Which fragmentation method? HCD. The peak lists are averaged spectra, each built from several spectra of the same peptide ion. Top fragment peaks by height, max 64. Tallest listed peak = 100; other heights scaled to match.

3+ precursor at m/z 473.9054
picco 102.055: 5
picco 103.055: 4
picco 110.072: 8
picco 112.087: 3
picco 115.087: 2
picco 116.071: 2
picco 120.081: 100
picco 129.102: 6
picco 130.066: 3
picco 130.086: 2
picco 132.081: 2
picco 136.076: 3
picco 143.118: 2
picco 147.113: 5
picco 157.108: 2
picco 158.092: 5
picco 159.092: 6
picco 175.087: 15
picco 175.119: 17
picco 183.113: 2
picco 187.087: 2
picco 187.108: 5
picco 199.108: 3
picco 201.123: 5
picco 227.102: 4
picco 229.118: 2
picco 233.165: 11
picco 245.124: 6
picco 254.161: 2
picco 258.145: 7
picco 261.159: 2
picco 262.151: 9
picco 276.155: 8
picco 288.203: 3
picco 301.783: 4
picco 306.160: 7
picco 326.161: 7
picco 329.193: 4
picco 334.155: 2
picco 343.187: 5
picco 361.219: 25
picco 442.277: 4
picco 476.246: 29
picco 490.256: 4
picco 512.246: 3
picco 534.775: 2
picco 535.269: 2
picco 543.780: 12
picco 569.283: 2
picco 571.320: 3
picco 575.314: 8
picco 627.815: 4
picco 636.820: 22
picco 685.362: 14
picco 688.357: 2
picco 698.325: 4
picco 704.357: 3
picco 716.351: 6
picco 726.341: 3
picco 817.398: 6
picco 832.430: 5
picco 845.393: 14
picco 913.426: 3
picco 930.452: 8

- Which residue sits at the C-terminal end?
  It is arginine (R).

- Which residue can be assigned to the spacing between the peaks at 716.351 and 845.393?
  gap=129.042; residue=glutamate (E); residue mass=129.043

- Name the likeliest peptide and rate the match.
  * FWRPEEVDVSR | confident

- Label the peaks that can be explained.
    175.119 y(1)
  262.151 y(2)
  361.219 y(3)
  476.246 y(4)
  575.314 y(5)
  704.357 y(6)
  930.452 y(8)
  543.780 y(9)^2+
  636.820 y(10)^2+
  334.155 b(2)
  490.256 b(3)
  716.351 b(5)
  845.393 b(6)
  157.108 y(1)-H2O
  158.092 y(1)-NH3
  245.124 y(2)-NH3
  913.426 y(8)-NH3
  534.775 y(9)-H2O^2+
  535.269 y(9)-NH3^2+
  627.815 y(10)-H2O^2+
  306.160 a(2)
  688.357 a(5)
  817.398 a(6)
  187.108 int VS
  199.108 int PE-CO
  201.123 int EV-CO
  227.102 int PE
  229.118 int EV
  254.161 int RP
  343.187 int WR
  512.246 int RPEE
  569.283 int WRPE
  102.055 immonium E
  112.087 immonium R-NH3
  120.081 immonium F
  159.092 immonium W

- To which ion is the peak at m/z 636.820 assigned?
  m/z 636.820, ion y(10)^2+, the last 10 residues (WRPEEVDVSR), charge 2+.

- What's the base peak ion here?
  Ion: immonium F. m/z: 120.081. Corresponds to the immonium ion of phenylalanine.